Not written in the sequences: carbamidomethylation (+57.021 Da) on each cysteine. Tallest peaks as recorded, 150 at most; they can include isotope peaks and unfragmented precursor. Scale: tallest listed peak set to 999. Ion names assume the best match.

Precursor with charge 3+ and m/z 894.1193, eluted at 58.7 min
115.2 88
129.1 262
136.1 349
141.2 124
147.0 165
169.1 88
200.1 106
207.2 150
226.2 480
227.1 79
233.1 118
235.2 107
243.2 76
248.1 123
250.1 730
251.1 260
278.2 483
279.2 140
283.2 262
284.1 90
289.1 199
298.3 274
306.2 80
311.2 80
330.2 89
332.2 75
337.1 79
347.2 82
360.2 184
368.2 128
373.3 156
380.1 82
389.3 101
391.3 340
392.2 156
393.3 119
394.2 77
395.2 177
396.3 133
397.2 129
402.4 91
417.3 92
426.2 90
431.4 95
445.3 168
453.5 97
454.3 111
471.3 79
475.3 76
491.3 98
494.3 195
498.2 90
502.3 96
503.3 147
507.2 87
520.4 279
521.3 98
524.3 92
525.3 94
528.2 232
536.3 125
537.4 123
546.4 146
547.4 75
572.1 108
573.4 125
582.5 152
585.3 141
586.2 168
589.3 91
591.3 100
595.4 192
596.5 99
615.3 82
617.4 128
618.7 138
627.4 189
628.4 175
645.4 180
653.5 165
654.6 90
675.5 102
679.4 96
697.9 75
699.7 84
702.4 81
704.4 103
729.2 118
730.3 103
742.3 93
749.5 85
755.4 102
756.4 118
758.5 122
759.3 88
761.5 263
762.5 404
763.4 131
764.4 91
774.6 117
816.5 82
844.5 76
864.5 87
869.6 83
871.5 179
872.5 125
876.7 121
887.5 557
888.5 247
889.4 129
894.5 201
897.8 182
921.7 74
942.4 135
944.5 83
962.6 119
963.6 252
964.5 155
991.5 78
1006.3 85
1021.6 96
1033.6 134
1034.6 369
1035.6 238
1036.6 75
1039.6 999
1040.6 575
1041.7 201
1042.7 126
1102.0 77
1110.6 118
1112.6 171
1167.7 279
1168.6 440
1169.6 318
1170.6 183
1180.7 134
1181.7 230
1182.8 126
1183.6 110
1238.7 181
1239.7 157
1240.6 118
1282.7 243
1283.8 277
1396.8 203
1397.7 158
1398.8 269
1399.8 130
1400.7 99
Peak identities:
248.1 → y2
395.2 → y3
494.3 → y4
595.4 → y5
871.5 → y7
942.4 → y8
1039.6 → y9
1110.6 → y10
1167.7 → y11
1238.7 → y12
1398.8 → y13
756.4 → y14^2
897.8 → y17^2
235.2 → b2
306.2 → b3
491.3 → b5
645.4 → b7
758.5 → b8
887.5 → b9
1112.6 → b11
1282.7 → b13
129.1 → y1-H2O
1021.6 → y9-H2O
627.4 → b7-H2O
1034.6 → b21-H2O^2
207.2 → a2
278.2 → a3
136.1 → Y immonium
596.5 → y5+i
872.5 → y7+i
888.5 → b9+i
1040.6 → y9+i
1239.7 → y12+i
1399.8 → y13+i
Sequences that fit:
* AYAKGPGLEPQGICAGAPAEFTVFTK 0.99
Precursor mass error: -0.2 ppm
Explained intensity: 32%
Backbone bonds with an ion: 19 of 25
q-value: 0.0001
Residues whose order the peaks leave open: A1-Y2, K4-G5, P6-G7, P10-Q11, E20-F21, T25-K26

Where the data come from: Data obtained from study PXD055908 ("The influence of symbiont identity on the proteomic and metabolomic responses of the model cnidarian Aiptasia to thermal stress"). Biological source: Exaiptasia diaphana. Conditions of this sample: material: host tissue fraction (symbionts removed). Digestion protease: trypsin. Fragmentation was carried out by HCD, with Orbitrap Fusion Lumos as the instrument. Low-resolution MS/MS; allow 0.5 m/z on fragment masses.